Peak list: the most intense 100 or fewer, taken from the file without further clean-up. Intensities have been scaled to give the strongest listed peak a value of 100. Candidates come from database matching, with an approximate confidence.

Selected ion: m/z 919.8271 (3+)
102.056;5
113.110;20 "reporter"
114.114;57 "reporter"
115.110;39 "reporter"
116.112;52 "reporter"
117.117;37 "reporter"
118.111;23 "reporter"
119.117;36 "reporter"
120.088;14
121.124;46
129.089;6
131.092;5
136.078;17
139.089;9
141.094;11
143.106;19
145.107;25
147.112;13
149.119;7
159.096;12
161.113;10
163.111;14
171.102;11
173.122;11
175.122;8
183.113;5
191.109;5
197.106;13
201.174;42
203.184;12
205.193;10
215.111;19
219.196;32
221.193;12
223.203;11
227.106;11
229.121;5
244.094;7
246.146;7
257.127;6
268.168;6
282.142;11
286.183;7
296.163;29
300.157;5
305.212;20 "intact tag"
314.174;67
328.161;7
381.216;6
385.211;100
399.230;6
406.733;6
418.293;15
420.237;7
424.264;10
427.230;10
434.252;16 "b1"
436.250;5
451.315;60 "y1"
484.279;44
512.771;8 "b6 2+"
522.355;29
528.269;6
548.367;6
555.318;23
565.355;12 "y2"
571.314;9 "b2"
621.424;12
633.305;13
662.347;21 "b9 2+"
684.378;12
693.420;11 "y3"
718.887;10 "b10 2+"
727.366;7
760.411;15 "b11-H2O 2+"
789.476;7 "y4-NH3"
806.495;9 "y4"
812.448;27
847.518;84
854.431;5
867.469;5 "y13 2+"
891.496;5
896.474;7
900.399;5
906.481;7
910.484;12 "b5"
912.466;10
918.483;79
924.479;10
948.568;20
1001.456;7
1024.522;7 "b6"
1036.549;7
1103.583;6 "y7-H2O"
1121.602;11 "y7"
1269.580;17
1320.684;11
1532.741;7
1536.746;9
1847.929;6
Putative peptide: [iTRAQ8plex]-EHLEPNLEGLTVDEAIQNK[iTRAQ8plex]
Chance of being right: 90%
Mods: an iTRAQ 8-plex tag on the N-terminus and an iTRAQ 8-plex tag on K19; Calculated monoisotopic mass: 2756.4806 Da; Error: -7.7 ppm; Cleavages seen: 11 of 18; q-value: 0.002; Observed mass: 2756.459 Da

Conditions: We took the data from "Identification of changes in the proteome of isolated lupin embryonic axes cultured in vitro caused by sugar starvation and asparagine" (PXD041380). Species listed for the study: Lupinus albus and Lupinus mutabilis. Proteins were subjected to digestion with trypsin. The peptides were measured on Q Exactive.